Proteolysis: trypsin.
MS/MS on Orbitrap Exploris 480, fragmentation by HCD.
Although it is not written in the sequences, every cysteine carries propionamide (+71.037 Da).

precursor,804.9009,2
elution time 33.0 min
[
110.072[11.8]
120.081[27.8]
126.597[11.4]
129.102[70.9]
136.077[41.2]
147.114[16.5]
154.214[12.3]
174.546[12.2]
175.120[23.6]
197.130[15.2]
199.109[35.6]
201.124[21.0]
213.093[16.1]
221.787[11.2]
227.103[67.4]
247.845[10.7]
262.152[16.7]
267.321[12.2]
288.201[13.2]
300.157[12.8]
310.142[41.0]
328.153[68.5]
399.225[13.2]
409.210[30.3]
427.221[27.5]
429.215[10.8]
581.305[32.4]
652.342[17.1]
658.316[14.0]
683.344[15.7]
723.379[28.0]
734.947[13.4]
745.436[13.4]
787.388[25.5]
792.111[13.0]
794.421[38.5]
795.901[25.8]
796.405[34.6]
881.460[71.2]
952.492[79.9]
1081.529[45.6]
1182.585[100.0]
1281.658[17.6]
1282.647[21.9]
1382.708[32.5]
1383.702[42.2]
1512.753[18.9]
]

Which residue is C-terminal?
Arginine, written R.

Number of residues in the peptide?
It has 16 residues.

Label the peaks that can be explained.
- y1, 175.120
- y2, 262.152
- y5, 581.305
- y6, 652.342
- y7, 723.379
- y8, 794.421
- y9, 881.460
- y10, 952.492
- y11, 1081.529
- y12, 1182.585
- y13, 1281.658
- y14, 1382.708
- b2, 227.103
- b3, 328.153
- b4, 427.221
- y14-NH3^2, 683.344
- b3-H2O, 310.142
- b4-H2O, 409.210
- a2, 199.109
- a3, 300.157
- a4, 399.225
- precursor-H2O^2, 795.901
- precursor-NH3^2, 796.405
- internal TV, 201.124
- Y immonium, 136.077
- y14 iso1, 1383.702

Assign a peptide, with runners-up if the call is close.
  PETVTEASAAAGYVSR, 99%

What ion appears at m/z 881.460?
The peak at m/z 881.460 is the ion y9, which here means the last 9 residues (SAAAGYVSR), charge 1+.

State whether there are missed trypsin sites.
Zero missed sites.

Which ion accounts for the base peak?
Peak m/z 1182.585 -> y12: the last 12 residues (TEASAAAGYVSR), charge 1+.